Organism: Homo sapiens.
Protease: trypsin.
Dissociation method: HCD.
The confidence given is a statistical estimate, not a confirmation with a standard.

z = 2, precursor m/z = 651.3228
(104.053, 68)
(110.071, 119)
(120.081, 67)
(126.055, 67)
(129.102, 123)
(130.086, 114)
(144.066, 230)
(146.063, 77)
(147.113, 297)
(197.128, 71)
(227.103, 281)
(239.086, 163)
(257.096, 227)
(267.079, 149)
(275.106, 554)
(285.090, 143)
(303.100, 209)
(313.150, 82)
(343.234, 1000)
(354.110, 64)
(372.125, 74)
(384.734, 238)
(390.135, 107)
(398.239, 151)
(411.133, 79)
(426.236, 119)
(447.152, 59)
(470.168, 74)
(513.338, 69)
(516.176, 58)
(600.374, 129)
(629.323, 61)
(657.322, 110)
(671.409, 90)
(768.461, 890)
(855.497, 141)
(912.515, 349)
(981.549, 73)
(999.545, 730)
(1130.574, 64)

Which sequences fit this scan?
  [+42.0106]-EMSGSPASGIPVK | 0.99

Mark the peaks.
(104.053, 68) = immonium M
(110.071, 119) = ?
(120.081, 67) = ?
(126.055, 67) = ?
(129.102, 123) = y1-H2O
(130.086, 114) = y1-NH3
(144.066, 230) = a1
(146.063, 77) = ?
(147.113, 297) = y1
(197.128, 71) = int PV
(227.103, 281) = ?
(239.086, 163) = ?
(257.096, 227) = ?
(267.079, 149) = ?
(275.106, 554) = a2
(285.090, 143) = b2-H2O
(303.100, 209) = b2
(313.150, 82) = int GSPA
(343.234, 1000) = y3
(354.110, 64) = ?
(372.125, 74) = b3-H2O
(384.734, 238) = y8 2+
(390.135, 107) = b3
(398.239, 151) = ?
(411.133, 79) = ?
(426.236, 119) = int PASGI
(447.152, 59) = b4
(470.168, 74) = ?
(513.338, 69) = y5
(516.176, 58) = b5-H2O
(600.374, 129) = y6
(629.323, 61) = ?
(657.322, 110) = ?
(671.409, 90) = y7
(768.461, 890) = y8
(855.497, 141) = y9
(912.515, 349) = y10
(981.549, 73) = y11-H2O
(999.545, 730) = y11
(1130.574, 64) = y12

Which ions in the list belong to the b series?
b2, b3 and b4.

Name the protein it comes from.
Complement C4-A (C4A, P0C0L4), residues 392 to 404; it is shared, with other genes numbering 1.

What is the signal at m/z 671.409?
For m/z 671.409, the assignment is y7: the last 7 residues (ASGIPVK), charge 1+.